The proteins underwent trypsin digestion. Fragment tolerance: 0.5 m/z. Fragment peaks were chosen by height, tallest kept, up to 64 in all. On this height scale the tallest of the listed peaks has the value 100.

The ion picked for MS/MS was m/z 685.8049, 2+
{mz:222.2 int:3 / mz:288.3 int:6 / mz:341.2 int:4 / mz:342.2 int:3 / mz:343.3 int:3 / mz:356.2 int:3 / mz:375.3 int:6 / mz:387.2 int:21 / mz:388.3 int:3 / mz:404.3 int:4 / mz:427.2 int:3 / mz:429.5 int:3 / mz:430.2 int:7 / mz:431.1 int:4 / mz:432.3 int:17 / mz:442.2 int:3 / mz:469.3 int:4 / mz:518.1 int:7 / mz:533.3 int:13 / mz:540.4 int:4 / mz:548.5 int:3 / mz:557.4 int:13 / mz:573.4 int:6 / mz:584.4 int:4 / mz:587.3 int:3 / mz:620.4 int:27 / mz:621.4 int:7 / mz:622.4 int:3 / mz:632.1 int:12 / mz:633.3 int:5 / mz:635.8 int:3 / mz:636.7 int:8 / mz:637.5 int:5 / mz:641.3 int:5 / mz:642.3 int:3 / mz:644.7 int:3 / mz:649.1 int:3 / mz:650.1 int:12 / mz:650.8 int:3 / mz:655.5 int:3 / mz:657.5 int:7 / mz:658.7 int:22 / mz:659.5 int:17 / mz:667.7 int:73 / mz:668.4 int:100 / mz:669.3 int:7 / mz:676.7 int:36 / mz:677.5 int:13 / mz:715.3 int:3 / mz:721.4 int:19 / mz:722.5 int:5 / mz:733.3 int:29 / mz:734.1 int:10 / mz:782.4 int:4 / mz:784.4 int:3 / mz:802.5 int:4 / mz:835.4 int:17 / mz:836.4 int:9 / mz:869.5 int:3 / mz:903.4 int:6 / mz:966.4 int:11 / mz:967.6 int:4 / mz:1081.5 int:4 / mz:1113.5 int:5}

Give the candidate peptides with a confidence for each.
EQM(+15.99)MNTSTGSLR, 99%

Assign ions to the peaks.
* 676.7 = prec-H2O++
* 733.3 = b6-H2O+
* 620.4 = y6+
* 387.2 = b3-H2O+
* 721.4 = y7+
* 835.4 = y8+
* 432.3 = y4+
* 557.4 = y10++
* 533.3 = y5+
* 632.1 = b5-H2O+
* 650.1 = b5+
* 966.4 = y9+
* 734.1 = b6-H2O+ isotope
* 836.4 = y8+ isotope
* 518.1 = b4-H2O+
* 375.3 = y3+
* 288.3 = y2+
* 722.5 = y7+ isotope
* 1113.5 = y10+
* 967.6 = y9+ isotope

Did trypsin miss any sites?
It has none.

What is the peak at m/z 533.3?
m/z 533.3 is y5+: the last 5 residues (TGSLR), charge 1+.

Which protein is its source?
Disks large-like protein 1 (A0A8W8IR75), residues 529 to 540; the same sequence is also encoded elsewhere (other genes: 3).